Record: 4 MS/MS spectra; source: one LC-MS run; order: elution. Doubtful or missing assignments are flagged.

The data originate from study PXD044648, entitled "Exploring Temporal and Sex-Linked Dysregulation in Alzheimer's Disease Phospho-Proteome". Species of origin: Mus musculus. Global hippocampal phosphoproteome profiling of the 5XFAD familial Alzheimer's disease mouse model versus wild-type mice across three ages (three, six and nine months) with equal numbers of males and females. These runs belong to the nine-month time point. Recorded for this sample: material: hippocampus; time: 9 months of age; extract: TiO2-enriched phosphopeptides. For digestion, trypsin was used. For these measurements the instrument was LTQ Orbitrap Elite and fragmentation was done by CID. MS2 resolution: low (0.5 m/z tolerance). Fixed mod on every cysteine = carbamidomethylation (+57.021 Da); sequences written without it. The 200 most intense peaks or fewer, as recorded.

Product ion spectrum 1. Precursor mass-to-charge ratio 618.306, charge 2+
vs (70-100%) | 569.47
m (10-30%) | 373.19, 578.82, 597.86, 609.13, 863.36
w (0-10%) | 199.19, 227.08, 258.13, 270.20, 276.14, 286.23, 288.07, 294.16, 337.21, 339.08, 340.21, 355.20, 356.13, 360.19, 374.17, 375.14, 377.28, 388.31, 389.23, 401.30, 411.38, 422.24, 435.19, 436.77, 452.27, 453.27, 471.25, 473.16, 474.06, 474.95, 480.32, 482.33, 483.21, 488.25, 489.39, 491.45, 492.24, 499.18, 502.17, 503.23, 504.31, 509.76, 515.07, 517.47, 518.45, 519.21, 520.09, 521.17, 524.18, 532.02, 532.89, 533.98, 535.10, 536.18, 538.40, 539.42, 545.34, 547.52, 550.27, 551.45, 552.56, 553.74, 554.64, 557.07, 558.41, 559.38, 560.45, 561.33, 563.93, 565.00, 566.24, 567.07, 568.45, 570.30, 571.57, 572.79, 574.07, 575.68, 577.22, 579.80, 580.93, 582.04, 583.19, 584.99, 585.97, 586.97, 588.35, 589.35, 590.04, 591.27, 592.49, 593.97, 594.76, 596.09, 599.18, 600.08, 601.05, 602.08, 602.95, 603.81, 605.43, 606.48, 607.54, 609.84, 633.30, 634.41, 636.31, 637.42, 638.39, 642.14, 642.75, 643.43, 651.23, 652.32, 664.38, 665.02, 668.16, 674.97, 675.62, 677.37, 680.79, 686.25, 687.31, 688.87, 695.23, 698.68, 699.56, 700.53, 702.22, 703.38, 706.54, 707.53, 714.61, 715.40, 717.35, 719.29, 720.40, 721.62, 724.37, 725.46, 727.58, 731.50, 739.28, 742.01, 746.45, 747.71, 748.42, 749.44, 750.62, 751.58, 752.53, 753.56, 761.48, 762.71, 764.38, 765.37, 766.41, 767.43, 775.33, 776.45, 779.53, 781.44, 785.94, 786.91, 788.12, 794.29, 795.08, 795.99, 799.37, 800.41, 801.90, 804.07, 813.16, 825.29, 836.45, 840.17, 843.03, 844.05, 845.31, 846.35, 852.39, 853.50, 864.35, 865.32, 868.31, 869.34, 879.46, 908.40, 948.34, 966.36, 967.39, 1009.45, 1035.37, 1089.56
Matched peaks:
m/z 373.19: y3
m/z 374.17: y3 isotope
m/z 569.47: parent-H3PO4^2+
m/z 609.13: parent-H2O^2+
m/z 633.30: b5-H2O
m/z 634.41: b5-H2O isotope
m/z 651.23: b5
m/z 652.32: b5 isotope
m/z 765.37: b7-H3PO4
m/z 766.41: b7-H3PO4 isotope
m/z 863.36: b7
m/z 864.35: b7 isotope
ID: RLS[Phospho]LTPDPEK
Conf.: 98%
Other contenders: none

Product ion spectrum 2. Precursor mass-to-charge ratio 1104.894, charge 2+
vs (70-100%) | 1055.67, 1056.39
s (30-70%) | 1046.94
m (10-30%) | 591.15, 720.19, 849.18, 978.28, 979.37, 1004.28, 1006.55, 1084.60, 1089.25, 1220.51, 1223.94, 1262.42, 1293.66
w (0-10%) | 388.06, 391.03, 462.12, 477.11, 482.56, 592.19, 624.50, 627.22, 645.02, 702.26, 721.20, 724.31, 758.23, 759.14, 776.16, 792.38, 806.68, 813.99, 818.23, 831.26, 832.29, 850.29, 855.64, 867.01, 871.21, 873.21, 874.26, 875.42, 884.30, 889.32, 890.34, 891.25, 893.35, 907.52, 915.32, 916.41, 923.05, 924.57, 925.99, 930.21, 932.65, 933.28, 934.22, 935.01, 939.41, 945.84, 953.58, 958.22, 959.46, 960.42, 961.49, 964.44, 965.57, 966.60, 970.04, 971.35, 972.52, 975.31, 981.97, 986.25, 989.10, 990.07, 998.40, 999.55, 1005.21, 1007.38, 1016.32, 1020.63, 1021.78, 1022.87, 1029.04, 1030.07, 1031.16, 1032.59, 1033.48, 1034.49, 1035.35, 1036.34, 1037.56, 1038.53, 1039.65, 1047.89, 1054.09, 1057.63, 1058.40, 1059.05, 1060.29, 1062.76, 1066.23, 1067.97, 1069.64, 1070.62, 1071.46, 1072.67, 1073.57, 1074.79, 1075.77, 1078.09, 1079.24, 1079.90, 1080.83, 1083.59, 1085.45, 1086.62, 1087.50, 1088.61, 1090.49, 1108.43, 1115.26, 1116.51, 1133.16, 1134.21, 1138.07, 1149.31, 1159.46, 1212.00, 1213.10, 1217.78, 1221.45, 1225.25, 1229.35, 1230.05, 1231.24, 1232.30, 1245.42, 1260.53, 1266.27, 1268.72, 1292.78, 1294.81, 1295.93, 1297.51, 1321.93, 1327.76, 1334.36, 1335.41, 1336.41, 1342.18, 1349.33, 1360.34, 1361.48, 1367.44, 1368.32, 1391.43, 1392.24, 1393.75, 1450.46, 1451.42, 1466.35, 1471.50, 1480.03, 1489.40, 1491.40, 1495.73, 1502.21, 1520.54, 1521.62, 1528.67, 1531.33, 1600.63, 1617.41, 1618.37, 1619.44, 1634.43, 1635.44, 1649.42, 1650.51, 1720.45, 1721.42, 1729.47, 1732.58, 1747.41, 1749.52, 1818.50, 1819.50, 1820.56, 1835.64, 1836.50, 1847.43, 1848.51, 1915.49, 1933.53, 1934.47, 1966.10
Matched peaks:
m/z 391.03: y3
m/z 462.12: y4
m/z 477.11: b4
m/z 591.15: y5
m/z 720.19: y6
m/z 721.20: y6 isotope
m/z 776.16: b7-H3PO4
m/z 831.26: y7-H2O
m/z 849.18: y7
m/z 850.29: y7 isotope
m/z 891.25: b8-H3PO4
m/z 978.28: y8
m/z 979.37: y8 isotope
m/z 989.10: b8
m/z 990.07: b8 isotope
m/z 1004.28: b9-H3PO4
m/z 1005.21: b9-H3PO4 isotope
m/z 1006.55: y17-H3PO4^2+
m/z 1055.67: parent-H3PO4^2+
m/z 1089.25: y9-H2O
m/z 1220.51: y10
m/z 1221.45: y10 isotope
m/z 1231.24: b10
m/z 1232.30: b10 isotope
m/z 1262.42: b11-H3PO4
m/z 1335.41: y11
m/z 1336.41: y11 isotope
m/z 1360.34: b11
m/z 1361.48: b11 isotope
m/z 1391.43: b12-H3PO4
m/z 1392.24: b12-H3PO4 isotope
m/z 1450.46: y12
m/z 1451.42: y12 isotope
m/z 1489.40: b12
m/z 1520.54: b13-H3PO4
m/z 1521.62: b13-H3PO4 isotope
m/z 1617.41: y13
m/z 1618.37: b13
m/z 1619.44: b13 isotope
m/z 1634.43: y14-H3PO4
m/z 1635.44: y14-H3PO4 isotope
m/z 1649.42: b14-H3PO4
m/z 1650.51: b14-H3PO4 isotope
m/z 1720.45: b15-H3PO4
m/z 1721.42: b15-H3PO4 isotope
m/z 1729.47: b14-H2O
m/z 1732.58: y14
m/z 1747.41: b14
m/z 1749.52: y15-H3PO4
m/z 1818.50: b15
m/z 1819.50: b15 isotope
m/z 1835.64: b16-H3PO4
m/z 1836.50: b16-H3PO4 isotope
m/z 1847.43: y15
m/z 1848.51: y15 isotope
m/z 1915.49: b16-H2O
m/z 1933.53: b16
m/z 1934.47: b16 isotope
ID: VFDDDS[Phospho]DDIEEEEEADEK
Conf.: 99%
Other contenders: none

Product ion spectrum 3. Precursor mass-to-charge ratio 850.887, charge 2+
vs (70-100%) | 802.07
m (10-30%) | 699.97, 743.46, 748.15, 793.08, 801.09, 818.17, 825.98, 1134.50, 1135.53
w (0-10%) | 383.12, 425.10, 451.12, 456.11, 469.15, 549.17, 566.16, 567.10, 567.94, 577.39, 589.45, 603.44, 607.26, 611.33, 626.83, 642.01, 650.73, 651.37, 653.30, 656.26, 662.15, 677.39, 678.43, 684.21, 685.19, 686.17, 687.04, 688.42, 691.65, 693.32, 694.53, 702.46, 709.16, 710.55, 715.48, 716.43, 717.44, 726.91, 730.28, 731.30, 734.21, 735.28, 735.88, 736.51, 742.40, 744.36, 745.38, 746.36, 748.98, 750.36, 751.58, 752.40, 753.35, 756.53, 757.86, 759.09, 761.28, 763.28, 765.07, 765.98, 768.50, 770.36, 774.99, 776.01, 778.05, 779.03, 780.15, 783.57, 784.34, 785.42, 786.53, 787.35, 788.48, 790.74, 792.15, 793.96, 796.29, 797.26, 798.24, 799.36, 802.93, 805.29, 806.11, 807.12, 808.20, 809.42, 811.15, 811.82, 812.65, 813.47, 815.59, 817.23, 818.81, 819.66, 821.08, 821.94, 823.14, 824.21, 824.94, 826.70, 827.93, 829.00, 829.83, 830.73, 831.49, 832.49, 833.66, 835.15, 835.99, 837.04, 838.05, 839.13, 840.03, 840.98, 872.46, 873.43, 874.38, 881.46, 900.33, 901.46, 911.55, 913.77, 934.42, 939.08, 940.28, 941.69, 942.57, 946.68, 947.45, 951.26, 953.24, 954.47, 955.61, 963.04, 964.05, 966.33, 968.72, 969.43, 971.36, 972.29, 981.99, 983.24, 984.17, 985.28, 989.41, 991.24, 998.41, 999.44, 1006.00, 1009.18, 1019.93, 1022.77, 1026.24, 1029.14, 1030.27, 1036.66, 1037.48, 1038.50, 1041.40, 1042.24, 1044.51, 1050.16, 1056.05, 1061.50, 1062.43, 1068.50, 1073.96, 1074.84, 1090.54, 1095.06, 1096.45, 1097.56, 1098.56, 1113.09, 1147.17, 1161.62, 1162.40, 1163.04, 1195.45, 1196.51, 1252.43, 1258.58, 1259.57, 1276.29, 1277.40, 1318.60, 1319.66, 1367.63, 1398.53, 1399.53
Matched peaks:
m/z 469.15: b5-H3PO4
m/z 549.17: b5-H2O
m/z 567.10: b5
m/z 699.97: y12^2+
m/z 730.28: y6
m/z 731.30: y6 isotope
m/z 743.46: y13^2+ or b7-H2O
m/z 802.07: parent-H3PO4^2+
m/z 873.43: b9-H3PO4
m/z 874.38: b9-H3PO4 isotope
m/z 971.36: b9
m/z 972.29: b9 isotope
m/z 1037.48: y9
m/z 1068.50: b10
m/z 1134.50: y10
m/z 1135.53: y10 isotope
ID: SQSPS[Phospho]PPPLPEDLEK
Conf.: 85%
Other contenders: something unlisted - 15%

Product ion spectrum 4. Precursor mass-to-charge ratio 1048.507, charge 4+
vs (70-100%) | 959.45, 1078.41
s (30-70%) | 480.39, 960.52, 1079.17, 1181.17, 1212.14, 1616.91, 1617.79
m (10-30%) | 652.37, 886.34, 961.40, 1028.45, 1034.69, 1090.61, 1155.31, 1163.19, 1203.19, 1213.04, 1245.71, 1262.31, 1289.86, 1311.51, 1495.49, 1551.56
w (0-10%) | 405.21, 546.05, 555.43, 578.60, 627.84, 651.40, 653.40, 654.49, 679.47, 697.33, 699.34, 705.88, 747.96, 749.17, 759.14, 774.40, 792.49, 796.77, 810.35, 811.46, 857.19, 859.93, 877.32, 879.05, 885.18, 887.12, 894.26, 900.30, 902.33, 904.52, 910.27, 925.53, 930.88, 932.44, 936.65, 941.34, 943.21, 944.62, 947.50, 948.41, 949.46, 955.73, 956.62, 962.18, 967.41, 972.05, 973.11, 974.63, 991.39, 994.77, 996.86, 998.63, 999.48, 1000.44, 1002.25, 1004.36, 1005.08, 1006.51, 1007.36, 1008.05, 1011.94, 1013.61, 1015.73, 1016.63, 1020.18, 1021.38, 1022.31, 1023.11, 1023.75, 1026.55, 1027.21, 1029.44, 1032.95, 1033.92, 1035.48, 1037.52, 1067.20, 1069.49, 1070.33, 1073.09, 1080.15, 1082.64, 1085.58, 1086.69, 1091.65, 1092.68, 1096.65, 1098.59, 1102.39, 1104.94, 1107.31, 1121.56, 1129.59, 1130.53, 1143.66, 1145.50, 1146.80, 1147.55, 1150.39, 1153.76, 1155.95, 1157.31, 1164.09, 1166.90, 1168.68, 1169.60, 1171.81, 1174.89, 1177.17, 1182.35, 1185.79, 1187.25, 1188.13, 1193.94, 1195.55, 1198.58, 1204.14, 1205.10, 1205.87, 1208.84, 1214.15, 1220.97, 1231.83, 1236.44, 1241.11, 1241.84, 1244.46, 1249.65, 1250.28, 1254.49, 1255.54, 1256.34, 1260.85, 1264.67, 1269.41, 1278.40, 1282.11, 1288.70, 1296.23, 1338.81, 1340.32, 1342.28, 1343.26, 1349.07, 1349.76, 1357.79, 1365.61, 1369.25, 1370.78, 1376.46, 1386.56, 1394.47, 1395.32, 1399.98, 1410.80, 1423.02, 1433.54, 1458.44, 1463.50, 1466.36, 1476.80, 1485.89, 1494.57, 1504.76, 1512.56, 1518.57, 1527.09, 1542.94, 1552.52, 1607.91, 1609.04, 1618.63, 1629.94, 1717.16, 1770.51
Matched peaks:
m/z 480.39: y8^2+
m/z 546.05: y9^2+
m/z 652.37: y5
m/z 653.40: y5 isotope
m/z 697.33: b6
m/z 959.45: y8
m/z 960.52: y8 isotope
m/z 1090.61: y9
m/z 1091.65: y9 isotope
m/z 1155.95: b21^2+
m/z 1163.19: b22-H3PO4^2+
m/z 1203.19: b22-H2O^2+
m/z 1212.14: b22^2+
m/z 1254.49: b11
m/z 1255.54: b11 isotope
m/z 1289.86: y25-H3PO4^2+
m/z 1485.89: b29-H2O^2+
m/z 1551.56: b30^2+
m/z 1616.91: b31^2+
ID: SQQQKPEEEAVSSSQS[Phospho]PTATEIPGPLGSGLMPPLPFFNK
Conf.: 50%
Other contenders: SQQQKPEEEAVSSS[Phospho]QSPTATEIPGPLGSGLMPPLPFFNK - 15%; SQQQKPEEEAVS[Phospho]SSQSPTATEIPGPLGSGLMPPLPFFNK - 10%; SQQQKPEEEAVSS[Phospho]SQSPTATEIPGPLGSGLMPPLPFFNK - 10%; something unlisted - 15%
Positional isomers that this scan does not fully resolve.